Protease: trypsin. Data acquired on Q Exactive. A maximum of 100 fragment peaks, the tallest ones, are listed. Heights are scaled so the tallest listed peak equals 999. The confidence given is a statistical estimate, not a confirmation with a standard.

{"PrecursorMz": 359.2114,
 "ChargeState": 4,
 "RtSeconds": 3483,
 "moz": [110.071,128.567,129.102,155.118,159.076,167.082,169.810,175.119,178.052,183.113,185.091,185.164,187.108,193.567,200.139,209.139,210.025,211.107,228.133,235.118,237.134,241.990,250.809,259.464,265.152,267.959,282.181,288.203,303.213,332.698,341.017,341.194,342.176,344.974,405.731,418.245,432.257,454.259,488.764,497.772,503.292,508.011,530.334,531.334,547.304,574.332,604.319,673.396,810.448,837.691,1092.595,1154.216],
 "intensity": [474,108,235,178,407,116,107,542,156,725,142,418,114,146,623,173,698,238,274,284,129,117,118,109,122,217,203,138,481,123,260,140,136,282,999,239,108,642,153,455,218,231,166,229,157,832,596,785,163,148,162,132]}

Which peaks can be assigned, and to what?
405.73 y7^2+, 574.33 y5, 673.40 y6, 454.26 y8^2+, 200.14 a2, 175.12 y1, 303.21 y2, 110.07 imm(H), 497.77 y9^2+, 235.12 internal PH, 228.13 b2, 211.11 b2-NH3, 503.29 y4, 209.14 internal HV-CO, 810.45 y7, 547.30 y10^2+, 488.76 y9-H2O^2+, 185.09 internal SP, 237.13 internal HV, 167.08 internal SP-H2O, 187.11 internal VS, 432.26 y3

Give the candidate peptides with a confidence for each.
LNLVSPHVAAEKR, firm

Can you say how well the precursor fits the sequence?
The m/z should be 359.2110 in theory, so the error is +1.0 ppm.

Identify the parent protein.
Uncharacterized protein (ECC02_004773, A0A7J6Y819, Trypanosoma cruzi), residues 645 to 657 (other genes whose proteins hold it: 1).

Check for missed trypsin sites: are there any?
1, namely after K12.

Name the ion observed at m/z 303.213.
For m/z 303.213, the assignment is y2: the last 2 residues (KR), charge 1+.